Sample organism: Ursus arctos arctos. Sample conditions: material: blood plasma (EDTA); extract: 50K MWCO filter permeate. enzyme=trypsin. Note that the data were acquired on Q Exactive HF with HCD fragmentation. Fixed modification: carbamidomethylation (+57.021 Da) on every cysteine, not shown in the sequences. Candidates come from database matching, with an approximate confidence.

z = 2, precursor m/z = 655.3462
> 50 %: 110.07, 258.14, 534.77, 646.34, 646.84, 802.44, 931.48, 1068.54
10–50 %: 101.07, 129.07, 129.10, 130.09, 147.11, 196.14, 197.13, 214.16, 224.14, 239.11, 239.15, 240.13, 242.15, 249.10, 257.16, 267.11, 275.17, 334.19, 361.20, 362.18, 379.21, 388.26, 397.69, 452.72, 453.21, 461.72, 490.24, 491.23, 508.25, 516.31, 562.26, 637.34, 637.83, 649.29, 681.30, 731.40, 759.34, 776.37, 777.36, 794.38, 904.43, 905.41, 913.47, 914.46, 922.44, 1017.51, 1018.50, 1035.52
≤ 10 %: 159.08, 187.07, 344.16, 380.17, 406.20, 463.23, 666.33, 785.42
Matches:
* QLHEASQQLQK | secure, 99%
Modified residues: none | Chemical formula: C55H92N18O19 | Mass error: -0.6 ppm | Matched intensity: 87% | Bonds covered: 9 of 10
Annotated peaks:
- 147.11: y1
- 275.17: y2
- 388.26: y3
- 516.31: y4
- 731.40: y6
- 802.44: y7
- 931.48: y8
- 1068.54: y9
- 534.77: y9 2+
- 242.15: b2
- 379.21: b3
- 508.25: b4
- 666.33: b6
- 794.38: b7
- 397.69: b7 2+
- 922.44: b8
- 461.72: b8 2+
- 1035.52: b9
- 129.10: y1-H2O
- 130.09: y1-NH3
- 257.16: y2-H2O
- 258.14: y2-NH3
- 785.42: y7-NH3
- 913.47: y8-H2O
- 914.46: y8-NH3
- 224.14: b2-H2O
- 361.20: b3-H2O
- 362.18: b3-NH3
- 490.24: b4-H2O
- 491.23: b4-NH3
- 562.26: b5-NH3
- 649.29: b6-NH3
- 776.37: b7-H2O
- 777.36: b7-NH3
- 904.43: b8-H2O
- 905.41: b8-NH3
- 452.72: b8-H2O 2+
- 453.21: b8-NH3 2+
- 1017.51: b9-H2O
- 1018.50: b9-NH3
- 101.07: a1
- 214.16: a2
- 646.34: p-H2O 2+
- 646.84: p-NH3 2+
- 159.08: AS internal
- 239.11: HE-CO internal
- 249.10: HE-H2O internal
- 267.11: HE internal
- 110.07: Imm-H